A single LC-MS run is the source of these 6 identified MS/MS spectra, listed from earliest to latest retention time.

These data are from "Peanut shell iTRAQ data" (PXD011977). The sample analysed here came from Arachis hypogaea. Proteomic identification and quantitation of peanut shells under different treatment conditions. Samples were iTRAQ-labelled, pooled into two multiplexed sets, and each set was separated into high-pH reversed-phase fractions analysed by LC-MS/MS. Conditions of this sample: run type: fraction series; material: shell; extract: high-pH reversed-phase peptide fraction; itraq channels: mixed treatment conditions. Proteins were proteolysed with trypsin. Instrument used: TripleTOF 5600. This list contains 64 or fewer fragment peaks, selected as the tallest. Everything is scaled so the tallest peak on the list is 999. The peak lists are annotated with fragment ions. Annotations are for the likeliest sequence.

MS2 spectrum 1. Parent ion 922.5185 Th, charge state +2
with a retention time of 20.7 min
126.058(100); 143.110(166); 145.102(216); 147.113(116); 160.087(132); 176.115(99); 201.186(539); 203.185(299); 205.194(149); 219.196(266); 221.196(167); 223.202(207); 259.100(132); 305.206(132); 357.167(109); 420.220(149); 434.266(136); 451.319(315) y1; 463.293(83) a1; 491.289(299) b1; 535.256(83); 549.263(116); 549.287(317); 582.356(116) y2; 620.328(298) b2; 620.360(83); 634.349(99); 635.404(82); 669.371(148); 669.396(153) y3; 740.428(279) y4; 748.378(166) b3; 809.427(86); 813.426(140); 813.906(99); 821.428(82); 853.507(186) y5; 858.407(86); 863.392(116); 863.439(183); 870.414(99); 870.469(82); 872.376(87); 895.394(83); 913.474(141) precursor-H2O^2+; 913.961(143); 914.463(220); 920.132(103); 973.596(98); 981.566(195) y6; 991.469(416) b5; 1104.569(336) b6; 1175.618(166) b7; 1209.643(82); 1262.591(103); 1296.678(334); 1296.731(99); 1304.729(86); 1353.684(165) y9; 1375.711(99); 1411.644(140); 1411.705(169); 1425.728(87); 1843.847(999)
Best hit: [iTRAQ8plex]-WEQDQIASMK[iTRAQ8plex], probability 0.99
Intensity explained: 29%
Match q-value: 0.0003
Protein match: ABC transporter domain-containing protein (Ahy_A08g039361, A0A445BWK1)
Observed mass: 1843.022 Da
Residues whose order the peaks leave open: none

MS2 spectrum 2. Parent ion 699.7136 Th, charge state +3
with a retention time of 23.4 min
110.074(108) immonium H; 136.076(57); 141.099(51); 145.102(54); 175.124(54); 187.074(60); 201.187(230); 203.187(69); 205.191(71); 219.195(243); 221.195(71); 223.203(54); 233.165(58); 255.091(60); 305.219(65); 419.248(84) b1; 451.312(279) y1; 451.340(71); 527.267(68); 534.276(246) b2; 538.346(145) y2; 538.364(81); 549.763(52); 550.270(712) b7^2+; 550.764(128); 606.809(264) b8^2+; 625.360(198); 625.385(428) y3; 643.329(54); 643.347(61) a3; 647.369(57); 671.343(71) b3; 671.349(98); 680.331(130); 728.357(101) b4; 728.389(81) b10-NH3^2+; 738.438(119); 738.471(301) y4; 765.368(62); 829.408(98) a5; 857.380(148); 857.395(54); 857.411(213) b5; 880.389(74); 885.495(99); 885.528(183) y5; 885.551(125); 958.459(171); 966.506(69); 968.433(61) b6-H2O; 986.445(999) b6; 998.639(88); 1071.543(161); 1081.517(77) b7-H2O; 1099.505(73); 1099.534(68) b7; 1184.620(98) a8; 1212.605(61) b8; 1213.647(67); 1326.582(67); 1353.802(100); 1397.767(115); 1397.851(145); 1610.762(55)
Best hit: [iTRAQ8plex]-NDHGEELLFLSSK[iTRAQ8plex], probability 0.99
Intensity explained: 55%
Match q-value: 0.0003
Observed mass: 2096.119 Da
Residues whose order the peaks leave open: none

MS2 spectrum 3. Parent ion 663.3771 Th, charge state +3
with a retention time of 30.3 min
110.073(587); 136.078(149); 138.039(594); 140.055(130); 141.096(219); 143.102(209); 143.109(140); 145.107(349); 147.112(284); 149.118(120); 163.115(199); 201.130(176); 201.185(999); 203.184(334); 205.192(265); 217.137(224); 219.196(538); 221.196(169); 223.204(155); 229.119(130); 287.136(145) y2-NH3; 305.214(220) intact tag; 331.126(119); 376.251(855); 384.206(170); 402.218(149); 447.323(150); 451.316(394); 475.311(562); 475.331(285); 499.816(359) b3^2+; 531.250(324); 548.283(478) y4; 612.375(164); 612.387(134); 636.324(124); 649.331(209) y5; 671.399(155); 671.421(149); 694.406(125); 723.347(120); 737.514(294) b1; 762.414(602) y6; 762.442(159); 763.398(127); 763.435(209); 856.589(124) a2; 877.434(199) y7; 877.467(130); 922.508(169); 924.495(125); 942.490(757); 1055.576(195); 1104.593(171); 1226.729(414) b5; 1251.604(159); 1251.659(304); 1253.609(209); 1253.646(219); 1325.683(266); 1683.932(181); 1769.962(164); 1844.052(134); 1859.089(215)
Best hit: [iTRAQ8plex]-K[iTRAQ8plex]FNIDLTPFRE, probability 0.99
Intensity explained: 18%
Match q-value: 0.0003
Protein match: 3-deoxy-8-phosphooctulonate synthase (Ahy_A04g017877, A0A445DCB5)
Observed mass: 1987.109 Da
Residues whose order the peaks leave open: F2-N3, P8-E11

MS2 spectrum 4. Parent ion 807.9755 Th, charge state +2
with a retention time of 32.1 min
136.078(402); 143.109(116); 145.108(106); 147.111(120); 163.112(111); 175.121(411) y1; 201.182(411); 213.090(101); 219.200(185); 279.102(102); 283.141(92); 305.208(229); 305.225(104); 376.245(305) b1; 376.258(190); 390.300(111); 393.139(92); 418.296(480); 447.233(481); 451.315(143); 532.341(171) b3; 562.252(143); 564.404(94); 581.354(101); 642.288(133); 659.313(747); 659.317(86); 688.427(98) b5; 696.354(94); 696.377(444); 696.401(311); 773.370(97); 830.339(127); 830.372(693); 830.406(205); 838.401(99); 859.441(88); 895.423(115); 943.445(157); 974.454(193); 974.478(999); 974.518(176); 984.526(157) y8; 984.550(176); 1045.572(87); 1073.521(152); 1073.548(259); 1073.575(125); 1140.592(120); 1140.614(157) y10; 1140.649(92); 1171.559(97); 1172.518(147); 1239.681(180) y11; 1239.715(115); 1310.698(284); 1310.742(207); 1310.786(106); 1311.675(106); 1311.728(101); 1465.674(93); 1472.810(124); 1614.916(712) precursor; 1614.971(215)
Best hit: [iTRAQ8plex]-AVGVGPQLIWDR, probability 0.90
Intensity explained: 16%
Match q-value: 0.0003
Observed mass: 1613.936 Da
Residues whose order the peaks leave open: P6-D11

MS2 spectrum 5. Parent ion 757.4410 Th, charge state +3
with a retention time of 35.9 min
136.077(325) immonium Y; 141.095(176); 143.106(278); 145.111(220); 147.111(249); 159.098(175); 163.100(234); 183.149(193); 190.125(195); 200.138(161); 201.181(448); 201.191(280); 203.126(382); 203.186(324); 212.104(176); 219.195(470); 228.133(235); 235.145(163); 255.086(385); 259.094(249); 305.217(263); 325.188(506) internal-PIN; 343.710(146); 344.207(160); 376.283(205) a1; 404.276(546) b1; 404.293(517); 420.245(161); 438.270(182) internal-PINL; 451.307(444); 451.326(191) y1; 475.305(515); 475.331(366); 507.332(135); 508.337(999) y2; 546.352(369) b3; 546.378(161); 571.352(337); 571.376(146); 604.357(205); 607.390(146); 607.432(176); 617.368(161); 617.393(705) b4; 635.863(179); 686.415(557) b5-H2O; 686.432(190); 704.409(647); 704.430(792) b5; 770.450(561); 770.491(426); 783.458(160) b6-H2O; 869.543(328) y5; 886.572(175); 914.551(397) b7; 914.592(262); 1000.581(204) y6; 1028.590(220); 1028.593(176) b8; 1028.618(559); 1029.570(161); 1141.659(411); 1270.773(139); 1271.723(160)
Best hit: [iTRAQ8plex]-VAAASPINLEMVYVGK[iTRAQ8plex], probability 0.99
Intensity explained: 34%
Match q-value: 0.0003
Protein match: Protein SIEVE ELEMENT OCCLUSION B (Ahy_A06g029900, A0A445CUI0)
Observed mass: 2269.301 Da
Residues whose order the peaks leave open: P6-I7, L9-E10, V12-V14

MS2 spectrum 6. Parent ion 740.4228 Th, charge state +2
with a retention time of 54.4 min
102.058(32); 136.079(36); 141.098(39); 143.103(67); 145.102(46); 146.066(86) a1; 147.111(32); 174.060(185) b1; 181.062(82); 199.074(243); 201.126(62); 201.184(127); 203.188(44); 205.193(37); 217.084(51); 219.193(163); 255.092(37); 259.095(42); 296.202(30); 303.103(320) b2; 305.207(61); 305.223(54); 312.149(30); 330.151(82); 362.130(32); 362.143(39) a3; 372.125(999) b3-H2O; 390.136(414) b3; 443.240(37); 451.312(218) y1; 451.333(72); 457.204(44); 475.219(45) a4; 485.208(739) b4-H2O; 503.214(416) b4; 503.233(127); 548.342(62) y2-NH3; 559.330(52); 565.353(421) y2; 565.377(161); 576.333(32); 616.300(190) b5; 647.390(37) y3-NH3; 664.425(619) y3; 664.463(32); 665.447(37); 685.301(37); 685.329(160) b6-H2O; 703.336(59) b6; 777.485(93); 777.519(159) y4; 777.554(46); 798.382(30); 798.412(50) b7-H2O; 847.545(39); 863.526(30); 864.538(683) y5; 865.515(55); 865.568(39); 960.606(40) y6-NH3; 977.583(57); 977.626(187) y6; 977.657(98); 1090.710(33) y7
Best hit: [Acetyl]-MESLISLVNK[iTRAQ8plex], probability 0.99
Intensity explained: 71%
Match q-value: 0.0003
Observed mass: 1478.831 Da
Residues whose order the peaks leave open: none